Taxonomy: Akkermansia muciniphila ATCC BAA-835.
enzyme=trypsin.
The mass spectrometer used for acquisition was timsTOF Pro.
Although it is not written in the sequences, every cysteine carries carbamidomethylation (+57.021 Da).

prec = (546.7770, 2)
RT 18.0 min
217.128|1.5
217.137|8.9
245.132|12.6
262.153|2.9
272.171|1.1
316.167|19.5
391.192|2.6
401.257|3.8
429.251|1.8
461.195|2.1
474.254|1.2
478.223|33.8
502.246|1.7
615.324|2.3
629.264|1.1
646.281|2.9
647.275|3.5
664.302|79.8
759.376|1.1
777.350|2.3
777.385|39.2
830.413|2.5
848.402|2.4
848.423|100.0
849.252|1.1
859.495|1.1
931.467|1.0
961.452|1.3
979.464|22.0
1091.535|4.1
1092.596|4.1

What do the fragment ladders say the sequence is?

For the precursor at m/z 546.7770 in charge state 2+, the neutral mass is 1091.539 Da.

y series | from C-terminus | start H2O + H+ (19.018):
y2 262.153: +243.135 = a gap that fits D + K, or R + S (order open)
y3 391.192: +129.039 = E
y4 478.223: +87.031 = S
y5 664.302: +186.079 = W
y6 777.385: +113.083 = L/I
y7 848.423: +71.038 = A
y8 979.464: +131.041 = M
From the last y ion to the intact peptide (MH+): 113.08 = L/I

For the b series, read from the N-terminus and start from a proton (1.007):
b2 245.132: +244.125 = a gap that fits F + P, or L/I + M (order open)
b3 316.167: +71.035 = A
b4 429.251: +113.084 = L/I
b5 615.324: +186.073 = W

These steps get as far as LMALWSE[243.135], leaving the gaps open. Read L as L or I.

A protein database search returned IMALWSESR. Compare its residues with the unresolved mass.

Gap 243.135 -> SR (243.133)
The peptide's calculated mass is 1091.543 Da.

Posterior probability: 0.99
Fragment assignments:
848.42: y7
664.30: y5
777.39: y6
478.22: y4
979.46: y8
316.17: b3
245.13: b2
217.14: a2
401.26: a4
647.28: y5-NH3
262.15: y2
391.19: y3
830.41: y7-H2O
615.32: b5
461.20: y4-NH3
429.25: b4
502.25: internal MALW
961.45: y8-H2O
759.38: y6-H2O